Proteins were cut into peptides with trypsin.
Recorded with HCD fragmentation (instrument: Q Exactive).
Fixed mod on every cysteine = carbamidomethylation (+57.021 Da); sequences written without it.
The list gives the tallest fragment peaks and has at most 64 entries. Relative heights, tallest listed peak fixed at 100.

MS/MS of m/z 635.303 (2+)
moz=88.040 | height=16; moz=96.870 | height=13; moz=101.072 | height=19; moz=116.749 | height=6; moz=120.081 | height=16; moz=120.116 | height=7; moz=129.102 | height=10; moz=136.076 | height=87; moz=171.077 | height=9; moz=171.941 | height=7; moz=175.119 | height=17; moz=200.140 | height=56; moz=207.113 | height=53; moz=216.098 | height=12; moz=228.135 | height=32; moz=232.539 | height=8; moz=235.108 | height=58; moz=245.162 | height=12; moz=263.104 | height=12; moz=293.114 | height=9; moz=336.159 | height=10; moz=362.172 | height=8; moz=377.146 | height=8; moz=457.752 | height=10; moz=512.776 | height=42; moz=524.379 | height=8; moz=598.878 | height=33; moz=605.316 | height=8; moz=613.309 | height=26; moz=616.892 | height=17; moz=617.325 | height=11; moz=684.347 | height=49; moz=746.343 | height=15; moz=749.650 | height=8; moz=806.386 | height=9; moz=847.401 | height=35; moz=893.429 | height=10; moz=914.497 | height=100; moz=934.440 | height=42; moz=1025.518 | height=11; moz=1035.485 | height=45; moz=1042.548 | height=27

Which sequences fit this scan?
* YATSYAYQFR (very strong, 99%)

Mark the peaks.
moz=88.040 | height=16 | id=unknown; moz=96.870 | height=13 | id=unknown; moz=101.072 | height=19 | id=Imm-Q; moz=116.749 | height=6 | id=unknown; moz=120.081 | height=16 | id=Imm-F; moz=120.116 | height=7 | id=unknown; moz=129.102 | height=10 | id=unknown; moz=136.076 | height=87 | id=Imm-Y; moz=171.077 | height=9 | id=unknown; moz=171.941 | height=7 | id=unknown; moz=175.119 | height=17 | id=y1; moz=200.140 | height=56 | id=unknown; moz=207.113 | height=53 | id=a2; moz=216.098 | height=12 | id=unknown; moz=228.135 | height=32 | id=unknown; moz=232.539 | height=8 | id=unknown; moz=235.108 | height=58 | id=b2; moz=245.162 | height=12 | id=unknown; moz=263.104 | height=12 | id=unknown; moz=293.114 | height=9 | id=unknown; moz=336.159 | height=10 | id=b3; moz=362.172 | height=8 | id=unknown; moz=377.146 | height=8 | id=unknown; moz=457.752 | height=10 | id=unknown; moz=512.776 | height=42 | id=unknown; moz=524.379 | height=8 | id=unknown; moz=598.878 | height=33 | id=unknown; moz=605.316 | height=8 | id=unknown; moz=613.309 | height=26 | id=y4; moz=616.892 | height=17 | id=unknown; moz=617.325 | height=11 | id=unknown; moz=684.347 | height=49 | id=y5; moz=746.343 | height=15 | id=unknown; moz=749.650 | height=8 | id=unknown; moz=806.386 | height=9 | id=unknown; moz=847.401 | height=35 | id=y6; moz=893.429 | height=10 | id=unknown; moz=914.497 | height=100 | id=unknown; moz=934.440 | height=42 | id=y7; moz=1025.518 | height=11 | id=unknown; moz=1035.485 | height=45 | id=y8; moz=1042.548 | height=27 | id=unknown

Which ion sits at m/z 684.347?
The peak at m/z 684.347 comes from y5, that is, the last 5 residues (AYQFR), charge 1+.